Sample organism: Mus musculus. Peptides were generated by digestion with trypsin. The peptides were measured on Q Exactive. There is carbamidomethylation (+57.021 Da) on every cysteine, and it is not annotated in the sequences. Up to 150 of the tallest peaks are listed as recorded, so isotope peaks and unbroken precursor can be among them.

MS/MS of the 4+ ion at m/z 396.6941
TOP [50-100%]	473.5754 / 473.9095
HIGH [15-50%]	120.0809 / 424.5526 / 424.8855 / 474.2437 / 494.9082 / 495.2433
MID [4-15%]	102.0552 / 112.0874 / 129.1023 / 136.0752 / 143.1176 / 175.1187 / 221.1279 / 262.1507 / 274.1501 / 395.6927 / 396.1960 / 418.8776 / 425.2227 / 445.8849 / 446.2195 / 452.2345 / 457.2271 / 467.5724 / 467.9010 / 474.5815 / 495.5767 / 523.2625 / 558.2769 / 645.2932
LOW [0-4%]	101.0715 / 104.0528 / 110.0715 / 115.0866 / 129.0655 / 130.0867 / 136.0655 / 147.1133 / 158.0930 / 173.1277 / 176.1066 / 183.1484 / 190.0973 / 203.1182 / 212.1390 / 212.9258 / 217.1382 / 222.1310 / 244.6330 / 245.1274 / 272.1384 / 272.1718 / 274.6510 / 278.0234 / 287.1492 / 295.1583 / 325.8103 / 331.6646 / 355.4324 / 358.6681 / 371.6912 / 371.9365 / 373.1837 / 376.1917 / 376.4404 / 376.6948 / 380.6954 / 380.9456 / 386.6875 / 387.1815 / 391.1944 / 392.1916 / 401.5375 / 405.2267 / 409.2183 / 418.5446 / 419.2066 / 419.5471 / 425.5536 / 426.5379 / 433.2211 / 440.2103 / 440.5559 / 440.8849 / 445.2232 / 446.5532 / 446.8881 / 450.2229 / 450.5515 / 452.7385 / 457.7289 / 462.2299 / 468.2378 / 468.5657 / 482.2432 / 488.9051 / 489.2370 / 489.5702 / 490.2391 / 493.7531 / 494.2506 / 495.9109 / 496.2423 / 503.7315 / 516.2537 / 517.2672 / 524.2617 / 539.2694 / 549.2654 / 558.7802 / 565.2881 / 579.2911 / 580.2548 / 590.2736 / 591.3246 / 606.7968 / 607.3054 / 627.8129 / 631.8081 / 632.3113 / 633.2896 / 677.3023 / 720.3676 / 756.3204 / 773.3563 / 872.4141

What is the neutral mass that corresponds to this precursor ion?
In daltons, 1582.747, from (m/z − 1.00728) × 4.

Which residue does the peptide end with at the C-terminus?
R = arginine.

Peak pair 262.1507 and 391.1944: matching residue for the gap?
The distance between the peaks is 129.0437, which fits the residue mass of glutamate (E), 129.0426.

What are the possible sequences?
1) TFREM[Oxidation]LQDRESR [99%]

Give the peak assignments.
- y11+++, 494.9082
- y11+++ M+1, 495.2433
- immonium F, 120.0809
- a2+, 221.1279
- y4++, 274.1501
- y2+, 262.1507
- y10+++, 445.8849
- y1+, 175.1187
- y10+++ M+1, 446.2195
- y7++, 452.2345
- y11+++ M+2, 495.5767
- y9-CH4SO++, 558.2769
- immonium R-NH3, 112.0874
- y5-NH3+, 645.2932
- immonium E, 102.0552
- y5++, 331.6646
- b3++, 203.1182
- y6-NH3++, 387.1815
- b4-H2O+, 516.2537
- immonium Q, 101.0715
- y11+++ M+3, 495.9109
- parent-H2O++++, 392.1916
- y3+, 391.1944
- y10+++ M+2, 446.5532
- y1-NH3+, 158.0930
- y10+++ M+3, 446.8881
- internal FRE, 433.2211
- y4++ M+1, 274.6510
- y7++ M+1, 452.7385
- y9++, 590.2736
- parent-CH4SO++++, 380.6954
- a2+ M+1, 222.1310
- parent-CH4SO++++ M+1, 380.9456
- internal FREM[Oxidation], 580.2548
- y3-H2O+, 373.1837
- b3+, 405.2267
- y6-NH3+, 773.3563
- y6-H2O++, 386.6875
- y9-CH4SO++ M+1, 558.7802
- y2-NH3+, 245.1274
- immonium M, 104.0528

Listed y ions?
y1, y2, y3, y4, y5, y7, y9, y10 and y11.

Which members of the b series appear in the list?
b3.

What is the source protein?
LIM domain only 7 (Lmo7, A0AAQ4VMW3), residues 728 to 739.